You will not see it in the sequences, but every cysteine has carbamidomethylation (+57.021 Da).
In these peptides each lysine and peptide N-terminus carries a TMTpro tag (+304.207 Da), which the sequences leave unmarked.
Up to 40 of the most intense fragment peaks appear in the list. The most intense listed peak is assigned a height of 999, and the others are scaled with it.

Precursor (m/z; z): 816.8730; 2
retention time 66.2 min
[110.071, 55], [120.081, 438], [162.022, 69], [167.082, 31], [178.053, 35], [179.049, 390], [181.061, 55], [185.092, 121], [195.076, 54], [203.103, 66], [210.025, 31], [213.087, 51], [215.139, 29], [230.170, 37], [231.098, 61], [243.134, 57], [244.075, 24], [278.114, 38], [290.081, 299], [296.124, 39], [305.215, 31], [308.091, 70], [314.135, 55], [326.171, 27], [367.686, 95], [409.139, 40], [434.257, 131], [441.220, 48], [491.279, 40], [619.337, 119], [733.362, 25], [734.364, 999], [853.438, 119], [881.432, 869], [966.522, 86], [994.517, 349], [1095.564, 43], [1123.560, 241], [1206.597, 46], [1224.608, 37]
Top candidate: EGQDFLETTEC - very high, 99%
Molecular formula: C62[13C]7H106N14[15N]2O27S
Mass error: +0.3 ppm
Intensity explained: 87%
Bonds covered: 10 of 10
Organism: Mus musculus
Order taken from the database: none
Marked peaks: 120.081: imm F; 179.049: y1; 185.092: internal TT-H2O; 203.103: internal TT; 213.087: internal ET-H2O; 215.139: internal LE-CO; 231.098: internal ET; 243.134: internal LE; 290.081: y2-H2O; 305.215: tag ion; 308.091: y2; 409.139: y3; 434.257: b1; 491.279: b2; 619.337: b3; 734.364: b4; 853.438: a5; 881.432: b5; 966.522: a6; 994.517: b6; 1095.564: a7; 1123.560: b7; 1206.597: b8-H2O; 1224.608: b8

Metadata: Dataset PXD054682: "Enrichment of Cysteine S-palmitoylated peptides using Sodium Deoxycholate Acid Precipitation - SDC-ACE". Species listed for the study: Acyrthosiphon pisum and Mus musculus. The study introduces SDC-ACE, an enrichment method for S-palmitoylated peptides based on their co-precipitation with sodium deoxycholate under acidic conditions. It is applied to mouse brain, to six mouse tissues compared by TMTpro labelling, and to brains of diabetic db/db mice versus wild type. Protease for the digest: trypsin. The peptide ions were fragmented by HCD.